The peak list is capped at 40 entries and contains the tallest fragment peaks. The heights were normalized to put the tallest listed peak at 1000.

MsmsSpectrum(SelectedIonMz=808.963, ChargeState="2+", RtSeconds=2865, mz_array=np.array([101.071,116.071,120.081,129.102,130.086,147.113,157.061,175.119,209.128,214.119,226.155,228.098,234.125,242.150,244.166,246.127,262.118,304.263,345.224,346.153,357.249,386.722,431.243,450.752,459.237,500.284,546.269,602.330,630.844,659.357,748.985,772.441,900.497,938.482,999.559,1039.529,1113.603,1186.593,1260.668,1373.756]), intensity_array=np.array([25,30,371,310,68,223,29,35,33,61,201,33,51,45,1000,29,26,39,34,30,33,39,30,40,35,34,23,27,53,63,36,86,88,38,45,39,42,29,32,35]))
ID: KGC[Carbamidomethyl]LSLLQVNFIPK
Match confidence: 99%
PTMs: carbamidomethylation on C3; Elemental formula: C74H125N19O19S; Theoretical neutral mass: 1615.9120 Da; Intensity explained: 88%; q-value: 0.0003; Observed mass: 1615.911 Da; Order not fixed by the main ion series: K1-C3
Identified fragments: y(1) (147.113); y(2) (244.166); y(3) (357.249); b(3) (346.153); b(4) (459.237); b(5) (546.269); b(6) (659.357); b(7) (772.441); b(7)++ (386.722); b(8) (900.497); b(8)++ (450.752); b(9) (999.559); b(9)++ (500.284); b(10) (1113.603); b(11) (1260.668); b(11)++ (630.844); b(12) (1373.756); y(1)-H2O (129.102); y(1)-NH3 (130.086); y(2)-H2O (226.155); a(4) (431.243); int(VN) (214.119); int(NF-CO) (234.125); int(LQ) (242.150); int(NF) (262.118); imm(Q) (101.071); imm(F) (120.081)
Further peaks fit a co-eluting peptide: SSAGEFTGFNFQGLR (2+), giving y(1) (175.119); y(3) (345.224); y(8) (938.482); y(9) (1039.529); y(10) (1186.593)

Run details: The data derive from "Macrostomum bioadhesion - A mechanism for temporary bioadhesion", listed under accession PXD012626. The sample analysed here came from Macrostomum lignano. Experimental condition: strain: DV1. Cleaved with trypsin. Which instrument and fragmentation? Q Exactive and HCD.